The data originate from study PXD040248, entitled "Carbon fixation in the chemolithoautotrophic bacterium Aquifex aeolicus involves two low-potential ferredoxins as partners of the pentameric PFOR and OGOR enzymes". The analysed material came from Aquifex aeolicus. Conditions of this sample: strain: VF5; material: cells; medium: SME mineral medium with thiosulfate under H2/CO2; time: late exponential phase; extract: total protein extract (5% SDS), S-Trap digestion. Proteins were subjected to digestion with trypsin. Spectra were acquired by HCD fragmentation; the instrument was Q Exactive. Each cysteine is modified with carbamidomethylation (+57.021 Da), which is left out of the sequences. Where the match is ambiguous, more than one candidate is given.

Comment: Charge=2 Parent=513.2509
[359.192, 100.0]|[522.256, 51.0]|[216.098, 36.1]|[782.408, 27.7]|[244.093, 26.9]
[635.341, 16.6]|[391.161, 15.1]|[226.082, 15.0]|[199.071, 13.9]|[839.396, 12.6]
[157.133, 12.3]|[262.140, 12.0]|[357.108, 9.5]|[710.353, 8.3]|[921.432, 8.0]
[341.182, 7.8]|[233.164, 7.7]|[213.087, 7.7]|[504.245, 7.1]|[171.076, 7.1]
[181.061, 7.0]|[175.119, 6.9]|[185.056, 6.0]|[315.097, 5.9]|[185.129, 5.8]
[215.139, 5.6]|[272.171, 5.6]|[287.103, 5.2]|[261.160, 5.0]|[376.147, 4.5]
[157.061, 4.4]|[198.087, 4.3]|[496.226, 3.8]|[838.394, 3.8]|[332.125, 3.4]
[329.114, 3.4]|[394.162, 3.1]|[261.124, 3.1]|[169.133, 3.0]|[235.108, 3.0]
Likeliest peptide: NEFIYPDK
Match confidence: firm
Molecular formula: C48H68N10O15; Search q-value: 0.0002; Precursor neutral mass: 1024.487 Da; Peptide ends: one end was not made by the enzyme
Fragment matches: [(359.192, "y3"), (522.256, "y4"), (216.098, "a2"), (782.408, "y6"), (244.093, "b2"), (635.341, "y5"), (391.161, "b3"), (226.082, "b2-H2O"), (262.140, "y2"), (341.182, "y3-H2O"), (233.164, "internal FI-CO"), (213.087, "internal PD"), (504.245, "b4"), (261.160, "internal FI"), (261.124, "internal YP")]